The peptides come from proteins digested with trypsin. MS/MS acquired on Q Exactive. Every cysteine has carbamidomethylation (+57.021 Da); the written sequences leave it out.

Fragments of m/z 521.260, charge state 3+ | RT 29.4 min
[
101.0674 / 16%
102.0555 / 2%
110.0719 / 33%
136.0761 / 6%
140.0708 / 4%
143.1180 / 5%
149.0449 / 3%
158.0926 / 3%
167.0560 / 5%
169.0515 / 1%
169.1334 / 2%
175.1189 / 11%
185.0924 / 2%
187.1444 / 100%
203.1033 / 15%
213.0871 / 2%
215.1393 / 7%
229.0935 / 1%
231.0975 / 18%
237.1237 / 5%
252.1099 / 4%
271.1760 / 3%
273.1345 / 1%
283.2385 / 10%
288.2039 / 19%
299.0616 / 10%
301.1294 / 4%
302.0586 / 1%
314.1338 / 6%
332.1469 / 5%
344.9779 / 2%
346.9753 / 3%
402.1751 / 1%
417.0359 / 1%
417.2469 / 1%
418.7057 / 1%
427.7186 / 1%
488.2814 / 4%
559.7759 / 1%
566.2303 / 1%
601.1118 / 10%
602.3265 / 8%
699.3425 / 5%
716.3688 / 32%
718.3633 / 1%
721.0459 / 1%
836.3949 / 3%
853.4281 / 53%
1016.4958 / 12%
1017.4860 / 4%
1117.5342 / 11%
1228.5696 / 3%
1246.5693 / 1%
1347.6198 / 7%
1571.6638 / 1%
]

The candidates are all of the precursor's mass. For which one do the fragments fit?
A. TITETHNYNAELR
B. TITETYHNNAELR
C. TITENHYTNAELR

(B)

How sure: firm
Fragment matches: 175.12 is y1, 288.20 is y2, 417.25 is y3, 488.28 is y4, 602.33 is y5, 716.37 is y6, 853.43 is y7, 1016.50 is y8, 1117.53 is y9, 1246.57 is y10, 1347.62 is y11, 215.14 is b2, 158.09 is y1-17, 271.18 is y2-17, 699.34 is y6-17, 836.39 is y7-17, 418.71 is y7-17^2+, 1228.57 is y10-18, 187.14 is a2, 203.10 is internal TE-28, 213.09 is internal TE-18, 229.09 is internal NN, 231.10 is internal TE, 252.11 is internal HN, 273.13 is internal YH-28, 301.13 is internal YH, 314.13 is internal TET-18, 332.15 is internal TET, 402.18 is internal TYH, 102.06 is immonium E, 110.07 is immonium H, 136.08 is immonium Y